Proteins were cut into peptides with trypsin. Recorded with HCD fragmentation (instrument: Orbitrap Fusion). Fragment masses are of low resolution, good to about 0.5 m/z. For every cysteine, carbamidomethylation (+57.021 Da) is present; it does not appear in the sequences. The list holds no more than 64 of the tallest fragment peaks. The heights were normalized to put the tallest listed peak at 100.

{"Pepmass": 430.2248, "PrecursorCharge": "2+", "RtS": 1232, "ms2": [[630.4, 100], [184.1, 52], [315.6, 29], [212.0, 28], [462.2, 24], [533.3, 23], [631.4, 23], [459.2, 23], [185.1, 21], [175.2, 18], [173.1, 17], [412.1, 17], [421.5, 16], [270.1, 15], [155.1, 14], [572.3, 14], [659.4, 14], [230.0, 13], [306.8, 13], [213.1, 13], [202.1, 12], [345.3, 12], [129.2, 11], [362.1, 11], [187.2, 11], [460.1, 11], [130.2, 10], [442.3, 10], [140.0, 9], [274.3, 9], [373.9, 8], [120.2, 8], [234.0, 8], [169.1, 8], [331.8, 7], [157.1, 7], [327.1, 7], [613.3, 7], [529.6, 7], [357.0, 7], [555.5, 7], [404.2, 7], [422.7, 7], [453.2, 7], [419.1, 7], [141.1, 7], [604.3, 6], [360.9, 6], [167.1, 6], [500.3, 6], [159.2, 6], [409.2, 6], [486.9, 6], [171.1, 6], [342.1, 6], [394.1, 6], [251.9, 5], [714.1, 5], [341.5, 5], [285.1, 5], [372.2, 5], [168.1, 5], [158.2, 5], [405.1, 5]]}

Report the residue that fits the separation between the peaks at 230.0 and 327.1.
A gap of 97.1 fits proline (P), residue mass 97.1.

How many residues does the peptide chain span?
Its length is 7 residues.

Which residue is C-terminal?
R, arginine.

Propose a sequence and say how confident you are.
QTPATWR
Assignment confidence: 98%
Competing matches: nothing close

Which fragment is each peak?
- y(1)-18, 157.1
- imm(W), 159.2
- y(1), 175.2
- a(2), 202.1
- b(2), 230.0
- y(5)^2, 315.6
- b(3), 327.1
- precursor-18^2, 421.5
- y(3), 462.2
- y(4), 533.3
- y(5)-17, 613.3
- y(5), 630.4
- y(5) M+1, 631.4

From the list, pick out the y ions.
y1, y3, y4 and y5.